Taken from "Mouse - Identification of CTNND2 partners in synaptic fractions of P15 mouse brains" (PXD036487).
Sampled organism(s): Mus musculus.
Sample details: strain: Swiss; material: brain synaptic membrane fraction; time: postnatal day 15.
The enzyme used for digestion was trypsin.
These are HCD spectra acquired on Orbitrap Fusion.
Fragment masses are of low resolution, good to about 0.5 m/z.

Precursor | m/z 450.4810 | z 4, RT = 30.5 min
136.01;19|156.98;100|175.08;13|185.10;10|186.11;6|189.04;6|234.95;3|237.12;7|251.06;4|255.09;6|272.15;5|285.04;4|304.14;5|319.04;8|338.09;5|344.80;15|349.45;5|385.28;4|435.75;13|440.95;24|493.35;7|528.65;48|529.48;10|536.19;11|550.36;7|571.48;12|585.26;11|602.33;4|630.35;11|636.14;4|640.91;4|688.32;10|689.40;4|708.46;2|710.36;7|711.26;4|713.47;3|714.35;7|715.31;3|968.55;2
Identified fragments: 175.08 y1 +R, 272.15 y2 +P, 385.28 y3 +L, 714.35 y6 +AEE, 435.75 y7(2+) +R, 493.35 y8(2+) +D, 585.26 y10(2+) +LA, 571.48 y14(3+), 251.06 b4(2+), 630.35 b5 +E, 156.98 y1-18, 255.09 y2-17, 640.91 y11-18(2+), 189.04 a2, 528.65 y9(2+) or y13(3+), 715.31 y6 isotope
Candidate: SERQELADRAEELPR (99%)
PTMs: none
Calculated monoisotopic mass: 1797.8969 Da
Precursor error: -1.1 ppm
Matched intensity: 59%
Protein: Spectrin beta chain (Sptbn4, Q8VIE5)
Organism: Mus musculus
Order not shown by the fragments: E2-Q4, L6-A7, A10-E12